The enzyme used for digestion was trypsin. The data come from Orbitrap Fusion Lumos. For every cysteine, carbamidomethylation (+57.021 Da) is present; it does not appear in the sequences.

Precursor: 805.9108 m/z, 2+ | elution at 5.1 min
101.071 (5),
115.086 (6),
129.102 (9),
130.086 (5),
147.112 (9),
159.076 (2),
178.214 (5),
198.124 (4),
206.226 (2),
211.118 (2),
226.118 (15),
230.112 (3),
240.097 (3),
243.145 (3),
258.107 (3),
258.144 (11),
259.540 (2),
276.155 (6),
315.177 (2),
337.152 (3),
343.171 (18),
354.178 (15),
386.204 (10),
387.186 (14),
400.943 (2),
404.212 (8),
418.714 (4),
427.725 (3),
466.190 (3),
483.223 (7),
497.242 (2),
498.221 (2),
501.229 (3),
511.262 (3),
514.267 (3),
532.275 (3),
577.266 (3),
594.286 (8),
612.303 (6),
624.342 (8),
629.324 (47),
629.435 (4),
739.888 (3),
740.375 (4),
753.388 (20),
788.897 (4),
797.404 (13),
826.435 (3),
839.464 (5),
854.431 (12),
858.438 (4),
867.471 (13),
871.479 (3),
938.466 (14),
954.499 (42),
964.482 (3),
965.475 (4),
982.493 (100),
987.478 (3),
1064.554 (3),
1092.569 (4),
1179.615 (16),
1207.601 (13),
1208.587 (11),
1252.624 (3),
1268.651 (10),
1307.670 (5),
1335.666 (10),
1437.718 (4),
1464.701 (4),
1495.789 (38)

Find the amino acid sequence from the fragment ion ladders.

The 2+ precursor ion, m/z 805.9108, has neutral mass 1609.807 Da.

y ions in order from the C-terminus, measured from water plus a proton (19.018):
y1 147.112: +128.094 = K
y2 276.155: +129.043 = E
y3 404.212: +128.057 = Q
y4 532.275: +128.063 = Q
y5 629.324: +97.049 = P
y7 858.438: +229.114 = a gap that may be Q + T (this step gives no order)
y8 987.478: +129.040 = E
y(n) 1268.651: +281.173 = an unassigned stretch
y(n) 1495.789: +227.138 = a gap that may be A + R, or L/I + N, or Q + V (this step gives no order)
Remaining mass between the last y ion and MH+: 115.03 = D

We read the b series from the N-terminus, starting from a proton (1.007):
b(n) 343.171: +342.164 = a gap that may be R + W (this step gives no order)
b(n) 511.262: +168.091 = a gap that may be A + P (this step gives no order)
b(n) 624.342: +113.080 = L/I
b(n) 753.388: +129.046 = E
b(n) 854.431: +101.043 = T
b(n) 982.493: +128.062 = Q
b(n) 1207.601: +225.108 = a gap that may be P + Q (this step gives no order)
b(n) 1335.666: +128.065 = Q
b(n) 1464.701: +129.035 = E
Mass difference, last b ion to MH+ minus H2O: 128.10 = K

These singly charged ions give only part of the sequence: D[227.138][168.091]LETQPQQEK. Any L could be I.

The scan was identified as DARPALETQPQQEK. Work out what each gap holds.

227.138 Da is AR, whose residues add up to 227.138.
168.091 Da is PA, whose residues add up to 168.090.
Calculated mass 1609.806 Da; observed 1609.807 Da.

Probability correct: 0.99
Fragment assignments: 982.493 -> b9, 629.324 -> y5, 954.499 -> a9, 1495.789 -> y13, 753.388 -> b7, 343.171 -> b3, 1179.615 -> a11, 226.118 -> internal-QP, 354.178 -> internal-QPQ, 387.186 -> y3-NH3, 1207.601 -> b11, 797.404 -> precursor-NH3^2, 854.431 -> b8, 258.144 -> y2-H2O, 386.204 -> y3-H2O, 1268.651 -> y11, 1335.666 -> b12, 147.112 -> y1, 129.102 -> y1-H2O, 404.212 -> y3, 624.342 -> b6, 276.155 -> y2, 612.303 -> y5-NH3, 1307.670 -> a12, 130.086 -> y1-NH3, 101.071 -> immonium Q, 965.475 -> b9-NH3, 1464.701 -> b13, 858.438 -> y7, 418.714 -> b8-H2O^2, 198.124 -> internal-QP-CO, 739.888 -> y13-NH3^2, 511.262 -> b5, 964.482 -> b9-H2O, 532.275 -> y4, 826.435 -> a8, 230.112 -> internal-TQ, 514.267 -> y4-H2O, 258.107 -> internal-QE, 427.725 -> b8^2, 240.097 -> internal-QE-H2O, 987.478 -> y8, 315.177 -> a3, 159.076 -> a2